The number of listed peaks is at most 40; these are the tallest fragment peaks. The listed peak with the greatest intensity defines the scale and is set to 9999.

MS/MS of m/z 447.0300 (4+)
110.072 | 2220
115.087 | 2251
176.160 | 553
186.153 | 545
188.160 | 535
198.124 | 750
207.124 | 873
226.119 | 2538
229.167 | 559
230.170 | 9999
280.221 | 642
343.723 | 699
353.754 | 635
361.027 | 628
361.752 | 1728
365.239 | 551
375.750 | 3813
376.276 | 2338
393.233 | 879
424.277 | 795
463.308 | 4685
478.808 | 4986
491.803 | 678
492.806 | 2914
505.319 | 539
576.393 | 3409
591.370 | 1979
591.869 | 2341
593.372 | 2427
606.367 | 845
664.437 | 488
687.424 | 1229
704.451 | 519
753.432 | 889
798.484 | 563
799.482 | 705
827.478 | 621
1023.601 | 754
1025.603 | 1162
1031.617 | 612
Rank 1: (tmt)-YK(tmt)PHPQISK(tmt)
Certainty: 0.99
Lower-ranked matches: -
Modifications: a TMT 6/10/11-plex tag on the N-terminus, a TMT 6/10/11-plex tag on K2 and a TMT 6/10/11-plex tag on K9 | Molecular formula: C75[13C]12H140N17[15N]3O19 | Calculated monoisotopic mass: 1784.0917 Da | Precursor mass error: -0.5 ppm | Cleavages seen: 8 of 8 | Source protein: Phosphatidylinositol-3-phosphatase SAC1 (Sacm1l, Q9EP69) | Position in protein: 272-280 | Organism: Mus musculus | Precursor neutral mass: 1784.091 Da | Residues whose order the peaks leave open: none
Peak annotations:
- 376.276: y1
- 463.308: y2
- 576.393: y3
- 704.451: y4
- 393.233: b1
- 375.750: b2^2
- 424.277: b3^2
- 492.806: b4^2
- 687.424: y4-NH3
- 343.723: y4-H2O^2
- 365.239: a1
- 110.072: imm(H)
- 230.170: tag ion

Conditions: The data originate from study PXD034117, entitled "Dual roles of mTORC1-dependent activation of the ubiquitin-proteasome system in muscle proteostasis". The sample was obtained from Mus musculus. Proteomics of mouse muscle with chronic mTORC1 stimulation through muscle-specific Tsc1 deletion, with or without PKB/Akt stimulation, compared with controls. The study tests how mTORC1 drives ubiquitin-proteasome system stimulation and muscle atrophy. Conditions of this sample: material: skeletal muscle. Proteins were digested with trypsin. Instrument = Q Exactive HF.